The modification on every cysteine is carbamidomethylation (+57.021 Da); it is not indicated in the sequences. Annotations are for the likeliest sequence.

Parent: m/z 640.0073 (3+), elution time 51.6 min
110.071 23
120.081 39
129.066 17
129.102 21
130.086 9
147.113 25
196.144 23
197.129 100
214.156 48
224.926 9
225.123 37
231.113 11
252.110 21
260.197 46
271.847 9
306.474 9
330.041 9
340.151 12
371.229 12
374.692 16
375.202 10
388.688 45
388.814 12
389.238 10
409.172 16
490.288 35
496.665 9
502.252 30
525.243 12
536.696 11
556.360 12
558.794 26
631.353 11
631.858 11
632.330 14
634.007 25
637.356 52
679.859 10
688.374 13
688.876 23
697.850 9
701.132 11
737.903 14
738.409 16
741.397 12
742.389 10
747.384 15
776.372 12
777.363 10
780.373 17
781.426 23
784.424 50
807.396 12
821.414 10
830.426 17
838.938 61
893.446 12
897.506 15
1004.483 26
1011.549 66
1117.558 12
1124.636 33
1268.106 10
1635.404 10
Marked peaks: 147.113 = y1 +K, 260.197 = y2 +L, 389.238 = y3 +E, 490.288 = y4 +T, 637.356 = y5 +F, 784.424 = y6 +F, 897.506 = y7 +L, 1011.549 = y8 +N, 1124.636 = y9 +I, 631.353 = y10^2 +H, 688.374 = y11^2 +N, 737.903 = y12^2 +V, 781.426 = y13^2 +S, 838.938 = y14^2 +D, 129.102 = y1-H2O, 130.086 = y1-NH3, 371.229 = y3-H2O, 679.859 = y11-NH3^2, 830.426 = y14-NH3^2, 225.123 = b2-NH3, 340.151 = b3-NH3, 776.372 = b7-H2O, 388.688 = b7-H2O^2, 1004.483 = b9-NH3, 502.252 = b9-H2O^2, 1117.558 = b10-NH3, 558.794 = b10-H2O^2, 632.330 = b11-H2O^2, 214.156 = a2, 634.007 = prec-H2O^3, 252.110 = NH internal, 375.202 = NLF internal, 110.071 = immonium H, 120.081 = immonium F, 631.858 = y10^2 iso1, 738.409 = y12^2 iso1
Rank 1: QIDSVNHINLFFTELK
Confidence in the match: 0.99
PTMs: none
Calculated monoisotopic mass: 1916.9996 Da
Precursor mass error: +0.2 ppm
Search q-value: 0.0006
Neutral mass: 1917.000 Da
Residues the ladder does not order: Q1-I2

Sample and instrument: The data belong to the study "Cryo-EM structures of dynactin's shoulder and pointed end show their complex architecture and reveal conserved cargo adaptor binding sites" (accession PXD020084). The biological material was derived from Homo sapiens. Structural study of the dynactin complex combining cryo-EM with crosslinking mass spectrometry to build models of the shoulder and pointed end. Purified dynactin was crosslinked with BS3, digested, and crosslinked peptides were enriched by strong cation exchange and size exclusion chromatography fractionation before LC-MS/MS; crosslinks support subunit assignment. Sample details: run type: fraction series; material: purified dynactin complex from brain; treatment: BS3 crosslinking; dose: 1.5 mM BS3; time: 2 hours crosslinking at 4 °C; extract: strong cation exchange crosslink enrichment; fraction: SCX fractions 16-17. Digested with trypsin. The mass spectrometer used for acquisition was Orbitrap Fusion Lumos.